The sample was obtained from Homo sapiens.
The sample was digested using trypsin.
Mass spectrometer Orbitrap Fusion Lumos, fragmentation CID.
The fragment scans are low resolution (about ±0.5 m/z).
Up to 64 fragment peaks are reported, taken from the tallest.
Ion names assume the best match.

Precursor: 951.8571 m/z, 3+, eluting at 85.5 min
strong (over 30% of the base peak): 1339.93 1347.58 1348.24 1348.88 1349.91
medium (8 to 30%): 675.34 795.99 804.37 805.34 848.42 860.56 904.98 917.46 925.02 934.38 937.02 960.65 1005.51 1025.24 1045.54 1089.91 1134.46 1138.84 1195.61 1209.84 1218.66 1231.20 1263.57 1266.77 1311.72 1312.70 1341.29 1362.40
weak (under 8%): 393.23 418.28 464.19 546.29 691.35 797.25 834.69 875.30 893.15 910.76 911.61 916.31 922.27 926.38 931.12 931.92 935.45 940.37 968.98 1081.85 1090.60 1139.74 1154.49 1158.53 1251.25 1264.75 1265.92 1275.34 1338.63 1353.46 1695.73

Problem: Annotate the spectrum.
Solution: [(393.23, "y3"), (418.28, "b1"), (464.19, "y4"), (546.29, "b2"), (675.34, "b3"), (691.35, "y6"), (795.99, "b8++"), (804.37, "b4"), (805.34, "y7"), (848.42, "y12++"), (860.56, "b9++"), (904.98, "y13++"), (917.46, "b5"), (925.02, "b10++"), (934.38, "y8"), (960.65, "b11++"), (968.98, "y14++"), (1005.51, "y9"), (1025.24, "b12++"), (1045.54, "b6"), (1089.91, "y16++"), (1134.46, "y10"), (1138.84, "b14++"), (1154.49, "y17++"), (1158.53, "b7"), (1195.61, "b15++"), (1218.66, "y18++"), (1231.20, "b16++"), (1263.57, "y11"), (1264.75, "y11 M+1"), (1266.77, "b17++"), (1339.93, "b18++"), (1695.73, "y12")]

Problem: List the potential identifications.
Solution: [TMTpro]-LQEEIQLK[TMTpro]EEAENNLAAFR [almost certain]

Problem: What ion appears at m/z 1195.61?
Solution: The ion b15++ gives the peak at m/z 1195.61; it corresponds to the first 15 residues (LQEEIQLKEEAENNL), charge 2+.

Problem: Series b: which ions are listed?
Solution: b1, b2, b3, b4, b5, b6, b7, b8, b9, b10, b11, b12, b14, b15, b16, b17 and b18.

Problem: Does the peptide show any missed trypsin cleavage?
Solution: 1 in total, after K8.